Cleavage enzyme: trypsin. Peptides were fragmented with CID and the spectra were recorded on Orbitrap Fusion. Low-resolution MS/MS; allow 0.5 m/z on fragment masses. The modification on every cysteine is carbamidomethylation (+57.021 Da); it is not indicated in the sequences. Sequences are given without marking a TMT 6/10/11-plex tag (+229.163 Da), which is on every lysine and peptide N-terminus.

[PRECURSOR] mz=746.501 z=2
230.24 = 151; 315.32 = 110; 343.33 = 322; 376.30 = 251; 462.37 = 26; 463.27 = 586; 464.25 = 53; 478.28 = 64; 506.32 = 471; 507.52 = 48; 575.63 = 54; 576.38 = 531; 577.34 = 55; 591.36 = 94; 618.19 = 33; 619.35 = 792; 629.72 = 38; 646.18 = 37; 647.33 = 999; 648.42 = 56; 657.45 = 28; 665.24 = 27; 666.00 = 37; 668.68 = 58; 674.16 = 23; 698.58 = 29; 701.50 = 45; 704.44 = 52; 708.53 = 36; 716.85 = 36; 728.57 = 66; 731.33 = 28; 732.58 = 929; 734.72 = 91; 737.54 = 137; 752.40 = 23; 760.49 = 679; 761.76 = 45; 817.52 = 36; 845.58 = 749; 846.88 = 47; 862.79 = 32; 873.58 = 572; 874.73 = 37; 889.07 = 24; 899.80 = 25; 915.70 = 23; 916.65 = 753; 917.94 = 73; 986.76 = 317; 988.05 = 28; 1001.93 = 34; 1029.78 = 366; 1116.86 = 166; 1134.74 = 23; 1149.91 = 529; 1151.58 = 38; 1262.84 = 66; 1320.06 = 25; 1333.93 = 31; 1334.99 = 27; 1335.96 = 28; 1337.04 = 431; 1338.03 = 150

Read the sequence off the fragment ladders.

Given a precursor m/z of 746.501 and a charge of 2+, the neutral mass equals 1490.987 Da.

In the y series, reading runs from the C-terminus and begins at water plus a proton (19.018):
y1 376.30: +357.28 = K(+229.16)
y2 463.27: +86.97 = S
y3 576.38: +113.11 = L/I
y4 647.33: +70.95 = A
y5 760.49: +113.16 = L/I
y6 873.58: +113.09 = L/I
y7 986.76: +113.18 = L/I
y8 1149.91: +163.15 = Y
MH+ - last y ion: 342.08 = L/I with the terminal +229.16

The b series goes from the N-terminus, and its starting value is a proton (1.007):
b1 343.33: +342.32 = L/I with the terminal +229.16
b2 506.32: +162.99 = Y
b3 619.35: +113.03 = L/I
b4 732.58: +113.23 = L/I
b5 845.58: +113.00 = L/I
b6 916.65: +71.07 = A
b7 1029.78: +113.13 = L/I
b8 1116.86: +87.08 = S
Step from the last b ion to MH+ less water: 357.12 = K(+229.16)

Sequence matched: LYLLLALSK (theoretical mass 1490.984 Da). The masses do not tell L from I, so that choice is not read from the ladders.

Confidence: near certain, 99%
What each peak is: y1+ at 376.30 | y2+ at 463.27 | y3+ at 576.38 | y4+ at 647.33 | y5+ at 760.49 | y6+ at 873.58 | y7+ at 986.76 | y8+ at 1149.91 | y8++ at 575.63 | b1+ at 343.33 | b2+ at 506.32 | b3+ at 619.35 | b4+ at 732.58 | b5+ at 845.58 | b6+ at 916.65 | b7+ at 1029.78 | b8+ at 1116.86 | a1+ at 315.32 | a2+ at 478.28 | a3+ at 591.36 | p-H2O++ at 737.54 | y2+ iso1 at 464.25 | y3+ iso1 at 577.34 | y4+ iso1 at 648.42 | y6+ iso1 at 874.73